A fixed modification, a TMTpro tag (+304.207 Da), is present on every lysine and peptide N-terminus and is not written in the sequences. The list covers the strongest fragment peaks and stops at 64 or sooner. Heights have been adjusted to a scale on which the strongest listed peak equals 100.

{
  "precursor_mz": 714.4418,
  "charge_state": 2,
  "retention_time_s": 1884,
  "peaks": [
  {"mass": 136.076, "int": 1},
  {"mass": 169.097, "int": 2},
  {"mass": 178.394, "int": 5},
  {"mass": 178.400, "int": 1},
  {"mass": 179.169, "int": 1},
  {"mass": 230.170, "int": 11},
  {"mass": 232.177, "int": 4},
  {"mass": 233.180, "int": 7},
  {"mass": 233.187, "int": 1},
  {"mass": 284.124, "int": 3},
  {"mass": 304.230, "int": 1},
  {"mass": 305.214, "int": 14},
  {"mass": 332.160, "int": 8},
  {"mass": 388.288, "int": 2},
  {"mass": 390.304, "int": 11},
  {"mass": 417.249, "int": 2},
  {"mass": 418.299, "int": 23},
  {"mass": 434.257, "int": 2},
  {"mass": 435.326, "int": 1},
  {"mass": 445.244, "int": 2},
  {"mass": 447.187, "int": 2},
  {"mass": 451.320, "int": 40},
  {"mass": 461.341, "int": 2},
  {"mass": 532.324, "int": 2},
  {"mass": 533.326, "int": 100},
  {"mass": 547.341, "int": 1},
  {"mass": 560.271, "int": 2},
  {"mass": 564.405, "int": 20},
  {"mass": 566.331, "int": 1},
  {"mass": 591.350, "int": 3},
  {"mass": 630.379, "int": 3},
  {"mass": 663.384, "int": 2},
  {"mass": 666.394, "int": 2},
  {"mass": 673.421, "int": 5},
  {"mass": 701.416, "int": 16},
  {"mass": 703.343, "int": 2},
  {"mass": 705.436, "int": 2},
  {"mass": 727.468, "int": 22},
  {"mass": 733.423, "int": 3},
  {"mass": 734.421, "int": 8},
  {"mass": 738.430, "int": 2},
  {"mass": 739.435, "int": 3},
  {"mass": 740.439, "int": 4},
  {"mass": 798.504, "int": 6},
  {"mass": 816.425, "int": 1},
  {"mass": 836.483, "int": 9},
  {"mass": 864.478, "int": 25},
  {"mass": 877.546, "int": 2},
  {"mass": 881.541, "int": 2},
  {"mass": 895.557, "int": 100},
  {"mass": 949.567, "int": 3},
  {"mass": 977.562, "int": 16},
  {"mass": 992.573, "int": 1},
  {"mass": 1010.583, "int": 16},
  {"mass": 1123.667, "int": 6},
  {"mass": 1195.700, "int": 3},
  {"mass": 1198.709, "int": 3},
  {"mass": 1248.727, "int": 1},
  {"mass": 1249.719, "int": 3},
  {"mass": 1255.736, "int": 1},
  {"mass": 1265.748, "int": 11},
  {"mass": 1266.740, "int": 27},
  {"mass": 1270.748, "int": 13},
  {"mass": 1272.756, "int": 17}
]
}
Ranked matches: {"LDPAYIK": "99%"}
Modifications: only the fixed ones
Elemental formula: C55[13C]14H112N10[15N]4O17
Bond coverage: 6 of 6
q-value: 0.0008
Species: Saccharomyces cerevisiae
Precursor neutral mass: 1426.869 Da
Peak annotations: 451.320 = y1, 564.405 = y2, 727.468 = y3, 798.504 = y4, 895.557 = y5, 1010.583 = y6, 418.299 = b1, 533.326 = b2, 630.379 = b3, 701.416 = b4, 864.478 = b5, 977.562 = b6, 992.573 = y6-18, 390.304 = a1, 673.421 = a4, 836.483 = a5, 949.567 = a6, 705.436 = precursor-18^2, 169.097 = internal PA, 284.124 = internal DPA, 332.160 = internal PAY, 445.244 = internal PAYI, 447.187 = internal DPAY, 136.076 = Imm-Y, 305.214 = intact tag

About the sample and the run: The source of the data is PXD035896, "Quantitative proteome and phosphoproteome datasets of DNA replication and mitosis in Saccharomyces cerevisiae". Taxon: Saccharomyces cerevisiae. The protease used was trypsin. Fragmentation was done with HCD.